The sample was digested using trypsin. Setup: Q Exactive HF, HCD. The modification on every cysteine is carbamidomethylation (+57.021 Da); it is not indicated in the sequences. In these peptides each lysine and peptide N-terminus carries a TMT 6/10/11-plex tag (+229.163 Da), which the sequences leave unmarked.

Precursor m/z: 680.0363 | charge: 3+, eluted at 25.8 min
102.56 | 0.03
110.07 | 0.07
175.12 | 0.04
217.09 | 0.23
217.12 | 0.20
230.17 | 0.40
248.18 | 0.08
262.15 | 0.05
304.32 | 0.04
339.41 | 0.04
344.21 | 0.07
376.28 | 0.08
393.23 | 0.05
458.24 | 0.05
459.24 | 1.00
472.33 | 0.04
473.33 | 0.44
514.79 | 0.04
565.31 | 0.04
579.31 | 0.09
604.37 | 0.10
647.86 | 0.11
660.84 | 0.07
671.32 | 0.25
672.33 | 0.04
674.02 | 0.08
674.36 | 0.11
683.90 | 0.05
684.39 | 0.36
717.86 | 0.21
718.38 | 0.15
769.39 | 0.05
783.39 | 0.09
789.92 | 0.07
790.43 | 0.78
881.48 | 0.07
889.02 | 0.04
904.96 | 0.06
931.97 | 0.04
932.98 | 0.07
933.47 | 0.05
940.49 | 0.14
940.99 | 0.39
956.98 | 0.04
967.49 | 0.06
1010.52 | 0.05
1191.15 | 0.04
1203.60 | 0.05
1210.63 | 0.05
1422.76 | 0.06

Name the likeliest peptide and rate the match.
{"NDPDKEYNMPK": 0.99}

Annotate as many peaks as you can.
  230.17 cleaved tag
  344.21 b1+
  376.28 y1+
  459.24 b2+
  473.33 y2+
  514.79 b5++
  579.31 b6++
  604.37 y3+
  660.84 b7++
  671.32 b4+
  674.02 precursor-H2O+++
  674.36 precursor-NH3+++
  684.39 y7++
  717.86 b8++
  783.39 b9++
  790.43 y9++
  881.48 y5+
  1010.52 y6+

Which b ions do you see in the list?
b1, b2, b4, b5, b6, b7, b8 and b9.

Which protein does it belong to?
Exocyst complex component 7 (Exoc7, O54922), residues 403 to 413.

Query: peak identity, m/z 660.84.
What appears at m/z 660.84 is b7++, namely the first 7 residues (NDPDKEY), charge 2+.

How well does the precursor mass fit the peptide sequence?
Computed m/z 680.0343, giving +3.0 ppm error.